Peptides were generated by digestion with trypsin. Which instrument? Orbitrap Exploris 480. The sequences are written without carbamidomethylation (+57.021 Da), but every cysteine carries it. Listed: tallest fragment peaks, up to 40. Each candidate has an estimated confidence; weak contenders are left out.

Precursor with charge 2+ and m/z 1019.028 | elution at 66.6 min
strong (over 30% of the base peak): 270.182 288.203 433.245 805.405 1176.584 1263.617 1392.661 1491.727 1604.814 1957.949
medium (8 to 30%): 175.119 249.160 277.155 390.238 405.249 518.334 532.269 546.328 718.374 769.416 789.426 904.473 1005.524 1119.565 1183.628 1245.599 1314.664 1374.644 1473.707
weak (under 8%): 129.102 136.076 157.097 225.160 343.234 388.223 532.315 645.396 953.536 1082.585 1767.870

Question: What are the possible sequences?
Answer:
1) GVLYIVESGNTVSSVEDLR	99%

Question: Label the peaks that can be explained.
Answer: a2+ at 129.10, immonium Y at 136.08, b2+ at 157.10, y1+ at 175.12, internal-LY-CO at 249.16, b3+ at 270.18, internal-LY at 277.16, y2+ at 288.20, internal-LYI at 390.24, a4+ at 405.25, b4+ at 433.25, a5+ at 518.33, y4+ at 532.27, b5+ at 546.33, b6+ at 645.40, y6+ at 718.37, y7+ at 805.41, y8+ at 904.47, y9+ at 1005.52, y10+ at 1119.57, y11+ at 1176.58, y12-H2O+ at 1245.60, y12+ at 1263.62, y13-H2O+ at 1374.64, y13+ at 1392.66, y14-H2O+ at 1473.71, y14+ at 1491.73, y15+ at 1604.81, y16+ at 1767.87

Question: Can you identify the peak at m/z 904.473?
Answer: At m/z 904.473 the ion is y8+, which denotes the last 8 residues (VSSVEDLR), charge 1+.

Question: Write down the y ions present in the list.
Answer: y1, y2, y4, y6, y7, y8, y9, y10, y11, y12, y13, y14, y15 and y16.

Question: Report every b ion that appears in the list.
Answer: b2, b3, b4, b5 and b6.